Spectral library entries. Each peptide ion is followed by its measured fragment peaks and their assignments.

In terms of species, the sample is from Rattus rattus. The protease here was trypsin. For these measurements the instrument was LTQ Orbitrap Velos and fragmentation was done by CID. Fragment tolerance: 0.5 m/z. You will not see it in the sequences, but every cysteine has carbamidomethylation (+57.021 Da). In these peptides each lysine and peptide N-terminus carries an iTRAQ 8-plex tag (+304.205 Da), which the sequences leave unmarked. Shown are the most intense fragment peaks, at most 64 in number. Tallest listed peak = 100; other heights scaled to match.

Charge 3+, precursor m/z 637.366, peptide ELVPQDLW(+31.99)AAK
201.2	3	?
219.2	3	?
305.3	3	?
341.3	12	?
434.4	4	?
450.7	5	?
451.4	54	y1
452.4	6	y1 iso1
454.3	4	?
462.9	3	y5^2
494.0	5	b6^2
504.6	3	?
520.4	3	y6^2
521.5	4	?
522.4	48	y2
523.4	7	y2 iso1
547.4	13	b2
548.4	3	b2 iso1
550.5	6	b7^2
558.5	3	?
566.5	3	?
575.4	3	?
593.5	28	y3
594.5	6	y3 iso1
645.6	8	?
646.5	100	b3
647.5	21	b3 iso1
650.6	3	?
652.9	3	?
659.5	26	b8^2
660.5	3	?
668.3	2	?
672.4	27	?
673.4	8	?
689.6	3	?
694.9	21	b9^2
695.6	20	?
730.6	16	b10^2
743.4	13	b4
744.4	5	b4 iso1
748.7	3	?
757.3	3	?
775.6	2	?
776.7	3	?
793.6	3	y4-H2O
794.6	3	?
796.5	3	?
803.6	13	?
811.5	22	y4
812.6	6	y4 iso1
814.5	6	?
815.4	3	?
825.7	3	?
844.7	3	?
845.8	5	?
846.8	10	?
871.6	4	b5
924.6	2	y5
986.6	12	b6
987.6	4	b6 iso1
1039.6	5	y6
1099.6	5	b7
1100.7	2	b7 iso1
1116.7	3	?
Certainty: fairly confident, 90%